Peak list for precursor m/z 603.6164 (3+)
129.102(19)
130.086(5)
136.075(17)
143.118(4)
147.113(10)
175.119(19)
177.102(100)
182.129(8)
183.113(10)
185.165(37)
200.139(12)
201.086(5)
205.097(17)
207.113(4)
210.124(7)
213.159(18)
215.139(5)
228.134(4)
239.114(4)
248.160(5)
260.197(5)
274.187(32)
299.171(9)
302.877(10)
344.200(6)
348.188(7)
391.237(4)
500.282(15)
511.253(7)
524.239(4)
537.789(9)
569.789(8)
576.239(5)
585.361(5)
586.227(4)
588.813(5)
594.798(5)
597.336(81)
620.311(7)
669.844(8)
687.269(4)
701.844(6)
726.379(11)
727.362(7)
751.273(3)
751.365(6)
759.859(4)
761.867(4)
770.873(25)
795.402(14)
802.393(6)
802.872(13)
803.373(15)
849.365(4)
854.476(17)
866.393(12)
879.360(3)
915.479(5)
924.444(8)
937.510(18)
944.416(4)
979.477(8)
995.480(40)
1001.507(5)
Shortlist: {"GFSDYTHM[Oxidation]KEPPEVR": "99%"}
Modified residues: oxidation on M8 | Calculated mass: 1807.8199 Da | Precursor mass error: +4.1 ppm | Intensity explained: 55% | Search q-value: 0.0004 | Protein's organism: Mus musculus | Neutral mass: 1807.827 Da | Order not shown by the fragments: G1-F2, S3-D4, P12-E13
What each peak is: 136.08 is Imm-Y | 175.12 is y1+ | 177.10 is a2+ | 205.10 is b2+ | 239.11 is int. TH | 274.19 is y2+ | 299.17 is y5++ | 500.28 is y4+ | 537.79 is y9-CH4SO++ | 569.79 is y9++ | 597.34 is y5+ | 620.31 is y10++ | 669.84 is y11-CH4SO++ | 701.84 is y11++ | 726.38 is y6+ | 770.87 is y13-CH4SO++ | 802.87 is y13++ | 803.37 is y13++ isotope | 854.48 is y7+ | 937.51 is y8-CH4SO+ | 1001.51 is y8+
Probably co-isolated: LVAEGNLYSNK, 2+, precursor 604.32. Ions: 147.11 is y1+ | 213.16 is b2+ | 348.19 is y3+ | 511.25 is y4+ | 795.40 is y7+ | 924.44 is y8+ | 995.48 is y9+

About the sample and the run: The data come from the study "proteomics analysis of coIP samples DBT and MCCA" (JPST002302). organism=Mus musculus. Sample details: treatment: IgG control pull-down. The protein sample was treated with trypsin for digestion. These are HCD spectra acquired on Q Exactive.